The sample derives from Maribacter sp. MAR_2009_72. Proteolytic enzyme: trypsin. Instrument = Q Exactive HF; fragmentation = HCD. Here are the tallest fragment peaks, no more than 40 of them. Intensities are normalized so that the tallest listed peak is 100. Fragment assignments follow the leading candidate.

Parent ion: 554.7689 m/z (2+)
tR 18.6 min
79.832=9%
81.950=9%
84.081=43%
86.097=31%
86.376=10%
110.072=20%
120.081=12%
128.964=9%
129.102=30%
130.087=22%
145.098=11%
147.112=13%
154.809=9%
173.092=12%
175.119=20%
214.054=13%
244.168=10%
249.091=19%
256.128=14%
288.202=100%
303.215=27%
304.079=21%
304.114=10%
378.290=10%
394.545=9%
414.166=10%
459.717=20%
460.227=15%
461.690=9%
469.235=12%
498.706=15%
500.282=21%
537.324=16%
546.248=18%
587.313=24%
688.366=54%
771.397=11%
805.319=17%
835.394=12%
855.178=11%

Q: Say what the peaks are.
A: y1 = 175.119, y2 = 288.202, y4 = 500.282, y5 = 587.313, y6 = 688.366, y7 = 835.394, b2 = 173.092, y7-CH4SO = 771.397, y8-H2O++ = 459.717, b3-H2O = 256.128, a2 = 145.098, p-NH3++ = 546.248, internal-TM(+15.99) = 249.091, imm(L/I) = 86.097

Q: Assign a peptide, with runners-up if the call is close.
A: ATTM(+15.99)TSPDIR
Chance of being right: 0.99